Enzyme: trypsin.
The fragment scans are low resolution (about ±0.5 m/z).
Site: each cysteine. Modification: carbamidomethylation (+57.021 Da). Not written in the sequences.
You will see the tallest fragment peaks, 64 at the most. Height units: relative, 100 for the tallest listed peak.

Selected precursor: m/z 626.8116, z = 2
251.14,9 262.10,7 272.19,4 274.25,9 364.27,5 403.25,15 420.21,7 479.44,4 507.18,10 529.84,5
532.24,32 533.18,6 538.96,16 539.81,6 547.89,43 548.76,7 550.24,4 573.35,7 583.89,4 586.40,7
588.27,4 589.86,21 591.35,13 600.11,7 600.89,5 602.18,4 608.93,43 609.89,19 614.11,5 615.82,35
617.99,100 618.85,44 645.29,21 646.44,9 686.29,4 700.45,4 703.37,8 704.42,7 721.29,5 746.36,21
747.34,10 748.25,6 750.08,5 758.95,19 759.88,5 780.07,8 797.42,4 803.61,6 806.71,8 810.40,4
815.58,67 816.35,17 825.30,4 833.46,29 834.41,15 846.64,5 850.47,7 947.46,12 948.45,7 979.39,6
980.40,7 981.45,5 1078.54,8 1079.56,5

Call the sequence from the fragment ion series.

Neutral precursor mass: 1251.609 Da, from m/z 626.8116 at charge 2+.

y series read C-terminus first; origin at water plus a proton (19.018):
y2 274.25: +255.23 = a gap, perhaps R + V
y3 403.25: +129.00 = E
y4 532.24: +128.99 = E
y5 645.29: +113.05 = L/I
y6 746.36: +101.07 = T
y7 833.46: +87.10 = S
y8 947.46: +114.00 = N
Mass difference, last y ion to MH+: 305.16 = unidentified residues

The b-ion series, read from the N-terminus, with a start of 1.007 (one proton):
b(n) 420.21: +419.20 = unidentified residues
b(n) 507.18: +86.97 = S
b(n) 721.29: +214.11 = a gap, perhaps D + V, or L/I + T
b(n) 850.47: +129.18 = E
b(n) 979.39: +128.92 = E
b(n) 1078.54: +99.15 = V
Interval from the last b ion to the full peptide (MH+ less H2O): 156.07 = R

The steps fix (305.16 Da)NSTLEEVR, where a mass stands for residues that they leave open. Any L could be I.

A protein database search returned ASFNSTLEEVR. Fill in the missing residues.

Gap 305.16 -> ASF (305.138)
Total: 1251.610 Da calculated, 1251.609 Da from the precursor.

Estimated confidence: high
Peak assignments: 274.25 -> y2, 403.25 -> y3, 532.24 -> y4, 645.29 -> y5, 746.36 -> y6, 833.46 -> y7, 947.46 -> y8, 547.89 -> y9 2+, 420.21 -> b4, 507.18 -> b5, 721.29 -> b7, 850.47 -> b8, 979.39 -> b9, 1078.54 -> b10, 538.96 -> y9-H2O 2+, 703.37 -> b7-H2O, 591.35 -> y10 2+ or b6-NH3, 617.99 -> parent-H2O 2+, 533.18 -> y4 isotope, 646.44 -> y5 isotope, 747.34 -> y6 isotope, 834.41 -> y7 isotope, 948.45 -> y8 isotope, 1079.56 -> b10 isotope